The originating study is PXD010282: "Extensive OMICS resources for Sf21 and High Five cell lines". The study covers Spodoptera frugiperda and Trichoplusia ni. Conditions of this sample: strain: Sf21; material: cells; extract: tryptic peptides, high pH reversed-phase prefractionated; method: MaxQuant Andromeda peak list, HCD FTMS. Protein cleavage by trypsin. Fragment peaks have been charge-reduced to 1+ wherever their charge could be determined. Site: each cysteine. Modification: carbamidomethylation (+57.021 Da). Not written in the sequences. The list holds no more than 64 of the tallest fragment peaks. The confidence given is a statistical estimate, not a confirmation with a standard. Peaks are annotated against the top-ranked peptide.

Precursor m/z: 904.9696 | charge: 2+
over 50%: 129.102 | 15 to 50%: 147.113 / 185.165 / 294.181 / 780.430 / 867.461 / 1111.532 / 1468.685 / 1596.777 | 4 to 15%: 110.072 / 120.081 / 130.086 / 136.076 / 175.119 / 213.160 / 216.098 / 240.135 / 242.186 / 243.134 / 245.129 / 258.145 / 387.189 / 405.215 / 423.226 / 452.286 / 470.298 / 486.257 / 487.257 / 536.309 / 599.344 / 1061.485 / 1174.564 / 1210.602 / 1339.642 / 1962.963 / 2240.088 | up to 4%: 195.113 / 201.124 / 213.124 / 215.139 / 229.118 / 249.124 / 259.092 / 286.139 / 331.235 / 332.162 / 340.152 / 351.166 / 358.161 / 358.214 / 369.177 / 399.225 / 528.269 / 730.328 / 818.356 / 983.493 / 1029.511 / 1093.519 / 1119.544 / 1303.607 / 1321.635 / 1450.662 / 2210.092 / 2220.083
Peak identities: 147.113 = y1; 294.181 = y2; 423.226 = y3; 536.309 = y4; 780.430 = y6; 867.461 = y7; 1111.532 = y9; 1210.602 = y10; 1339.642 = y11; 1468.685 = y12; 1596.777 = y13; 213.160 = b2; 470.298 = b4; 599.344 = b5; 1029.511 = b9; 129.102 = y1-H2O; 130.086 = y1-NH3; 405.215 = y3-H2O; 1093.519 = y9-H2O; 1321.635 = y11-H2O; 1450.662 = y12-H2O; 452.286 = b4-H2O; 185.165 = a2; 201.124 = internal EV-CO; 215.139 = internal IE-CO; 229.118 = internal EV; 240.135 = internal KE-H2O; 242.186 = internal IK; 243.134 = internal IE; 245.129 = internal PF; 258.145 = internal KE; 259.092 = internal EE; 332.162 = internal SPF; 340.152 = internal EEV-H2O; 358.161 = internal EEV; 358.214 = internal PFI; 369.177 = internal KEE-H2O; 387.189 = internal KEE; 486.257 = internal KEEV; 487.257 = internal PFIE; 120.081 = imm. F
Best hit: VIKEEVEDSPFIEFK
Confidence in the match: 99%
Calculated mass: 1807.9244 Da
Bonds covered: 11 of 14
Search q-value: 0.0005
Source protein: Uncharacterized protein LOC118270667 (LOC118270667, A0A9R0EWV4)
Position in protein: 217-231
Taxon: Spodoptera frugiperda
Measured neutral mass: 1807.925 Da
Termini: one end was not made by the enzyme